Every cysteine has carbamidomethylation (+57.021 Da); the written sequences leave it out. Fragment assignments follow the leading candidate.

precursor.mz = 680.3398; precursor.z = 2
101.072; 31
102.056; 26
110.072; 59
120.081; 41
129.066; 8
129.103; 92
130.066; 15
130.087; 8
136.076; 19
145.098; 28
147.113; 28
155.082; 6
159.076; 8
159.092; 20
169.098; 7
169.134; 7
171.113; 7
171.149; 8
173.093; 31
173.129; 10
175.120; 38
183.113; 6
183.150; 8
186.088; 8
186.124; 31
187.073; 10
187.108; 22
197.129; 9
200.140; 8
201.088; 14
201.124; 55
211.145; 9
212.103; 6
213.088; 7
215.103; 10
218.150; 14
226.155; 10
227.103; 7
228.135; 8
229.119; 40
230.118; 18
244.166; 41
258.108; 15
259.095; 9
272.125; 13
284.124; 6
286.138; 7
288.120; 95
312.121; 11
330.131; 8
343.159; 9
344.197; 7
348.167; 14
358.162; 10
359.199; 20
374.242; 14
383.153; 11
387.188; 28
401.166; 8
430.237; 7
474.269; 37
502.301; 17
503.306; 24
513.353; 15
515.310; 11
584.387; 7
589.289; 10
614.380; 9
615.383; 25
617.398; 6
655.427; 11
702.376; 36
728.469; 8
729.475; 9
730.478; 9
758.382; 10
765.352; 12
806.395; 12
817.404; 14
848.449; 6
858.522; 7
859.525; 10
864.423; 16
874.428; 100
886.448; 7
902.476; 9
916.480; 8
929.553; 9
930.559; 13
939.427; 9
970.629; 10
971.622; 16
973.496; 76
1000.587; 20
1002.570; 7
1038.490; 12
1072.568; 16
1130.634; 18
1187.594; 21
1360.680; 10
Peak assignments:
175.120  y1 +R
474.269  y4 +LGE
702.376  y6 +ID
817.404  y7 +D
874.428  y8 +G
973.496  y9 +V
1072.568  y10 +V
1187.594  y11 +D
173.093  b2 +TA
288.120  b3 +D
387.188  b4 +V
155.082  b2-H2O
145.098  a2
272.125  int VGD
286.138  int ADV
401.166  int GDID
102.056  Imm-E
Sequence: TADVVGDIDLGER
Match probability: 0.99
Next best: nothing close
Bond coverage: 8 of 12
Species: Streptomyces rimosus

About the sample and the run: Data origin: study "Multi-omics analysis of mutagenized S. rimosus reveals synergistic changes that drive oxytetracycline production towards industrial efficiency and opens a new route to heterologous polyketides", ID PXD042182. Sample: Streptomyces rimosus subsp. rimosus. Conditions of this sample: material: cells. Peptides were generated by digestion with trypsin. Which instrument? Q Exactive HF. Fragment m/z values are singly charged equivalents where a charge could be assigned, and as recorded otherwise.